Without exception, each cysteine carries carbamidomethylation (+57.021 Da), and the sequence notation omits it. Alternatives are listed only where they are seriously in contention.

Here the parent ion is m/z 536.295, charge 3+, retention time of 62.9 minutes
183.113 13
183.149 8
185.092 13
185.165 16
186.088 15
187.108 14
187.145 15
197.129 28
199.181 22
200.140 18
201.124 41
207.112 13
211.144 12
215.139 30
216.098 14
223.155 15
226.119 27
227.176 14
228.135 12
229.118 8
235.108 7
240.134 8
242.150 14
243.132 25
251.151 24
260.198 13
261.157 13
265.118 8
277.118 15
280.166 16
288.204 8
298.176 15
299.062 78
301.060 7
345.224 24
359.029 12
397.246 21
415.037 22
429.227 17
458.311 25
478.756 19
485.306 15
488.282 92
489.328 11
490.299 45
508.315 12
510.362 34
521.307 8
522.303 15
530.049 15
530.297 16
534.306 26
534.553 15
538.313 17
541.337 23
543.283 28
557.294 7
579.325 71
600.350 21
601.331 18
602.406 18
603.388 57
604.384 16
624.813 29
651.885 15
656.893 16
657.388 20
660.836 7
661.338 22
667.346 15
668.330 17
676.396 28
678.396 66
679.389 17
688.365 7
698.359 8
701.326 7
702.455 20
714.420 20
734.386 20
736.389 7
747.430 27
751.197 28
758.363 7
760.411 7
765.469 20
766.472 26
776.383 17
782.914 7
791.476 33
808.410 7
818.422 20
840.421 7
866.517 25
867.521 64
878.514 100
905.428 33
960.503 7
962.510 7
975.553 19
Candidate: EFT[+27.9949]KLEEVLTNKK, very weak; [+27.9949]-EFTKLEEVLTNKK, very weak
Too few site-determining ions to place the modification firmly.
Fragment annotation (top candidate):
490.299	y4
603.388	y5
702.455	y6
277.118	b2
776.383	b6
905.428	b7
758.363	b6-H2O
530.297	precursor-H2O^3+

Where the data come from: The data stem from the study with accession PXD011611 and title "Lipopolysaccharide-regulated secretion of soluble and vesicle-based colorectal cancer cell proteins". Species of origin: Homo sapiens. The proteins had been digested by trypsin. The instrument in this experiment was Q Exactive; ions were fragmented by HCD.